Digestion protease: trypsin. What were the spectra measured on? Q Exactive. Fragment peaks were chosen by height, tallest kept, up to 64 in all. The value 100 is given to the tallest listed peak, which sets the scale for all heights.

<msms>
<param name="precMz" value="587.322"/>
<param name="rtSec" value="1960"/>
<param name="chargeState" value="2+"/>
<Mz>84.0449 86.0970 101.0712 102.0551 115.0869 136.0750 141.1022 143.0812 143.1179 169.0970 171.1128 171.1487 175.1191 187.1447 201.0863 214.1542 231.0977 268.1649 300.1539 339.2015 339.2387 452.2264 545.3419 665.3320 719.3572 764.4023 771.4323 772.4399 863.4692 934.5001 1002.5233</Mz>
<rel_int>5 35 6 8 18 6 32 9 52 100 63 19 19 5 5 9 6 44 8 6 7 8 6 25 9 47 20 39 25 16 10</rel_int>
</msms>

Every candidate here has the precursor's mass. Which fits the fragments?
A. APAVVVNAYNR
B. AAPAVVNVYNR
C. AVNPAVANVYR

The answer is B. Ion types: b and y; matched: 5 for A, 7 for B and 2 for C.

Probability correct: 99%
Explained peaks:
175.1191  y(1)
452.2264  y(3)
665.3320  y(5)
764.4023  y(6)
863.4692  y(7)
934.5001  y(8)
143.0812  b(2)
115.0869  a(2)
268.1649  internal PAV
339.2015  internal APAV
136.0750  immonium Y